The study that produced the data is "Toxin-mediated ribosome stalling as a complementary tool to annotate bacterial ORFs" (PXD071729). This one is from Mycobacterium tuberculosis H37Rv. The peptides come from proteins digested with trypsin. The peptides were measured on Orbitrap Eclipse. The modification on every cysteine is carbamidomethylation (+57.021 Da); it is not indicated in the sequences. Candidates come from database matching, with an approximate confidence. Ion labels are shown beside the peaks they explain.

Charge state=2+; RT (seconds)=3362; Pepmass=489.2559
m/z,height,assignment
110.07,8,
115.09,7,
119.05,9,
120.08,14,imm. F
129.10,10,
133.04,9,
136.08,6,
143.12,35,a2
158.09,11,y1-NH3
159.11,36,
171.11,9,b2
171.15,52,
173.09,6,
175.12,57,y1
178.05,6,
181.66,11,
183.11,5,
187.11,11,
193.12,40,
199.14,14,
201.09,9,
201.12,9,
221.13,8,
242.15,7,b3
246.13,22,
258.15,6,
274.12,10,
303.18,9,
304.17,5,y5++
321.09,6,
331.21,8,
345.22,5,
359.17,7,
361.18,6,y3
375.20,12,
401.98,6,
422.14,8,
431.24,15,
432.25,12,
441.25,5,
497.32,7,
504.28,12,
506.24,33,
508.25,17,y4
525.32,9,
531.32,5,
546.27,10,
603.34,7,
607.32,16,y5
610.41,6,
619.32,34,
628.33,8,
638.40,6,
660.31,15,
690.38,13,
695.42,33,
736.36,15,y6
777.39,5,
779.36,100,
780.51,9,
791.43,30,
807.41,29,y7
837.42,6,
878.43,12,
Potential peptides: {"AVAEVFADR": "firm, 99%"}
Elemental formula: C43H68N12O14
Calculated mass: 976.4978 Da
Precursor error: -0.6 ppm
Bonds covered: 6 of 8
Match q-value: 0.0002
Protein: Serine/threonine-protein kinase PknK (pknK, P9WI65)
Species: Mycobacterium tuberculosis
Likely interfering peptide: VVCLMAER [z=2] - 199.14 is b2 | 359.17 is b3 | 375.20 is y3 | 506.24 is y4 | 619.32 is y5 | 779.36 is y6 | 878.43 is y7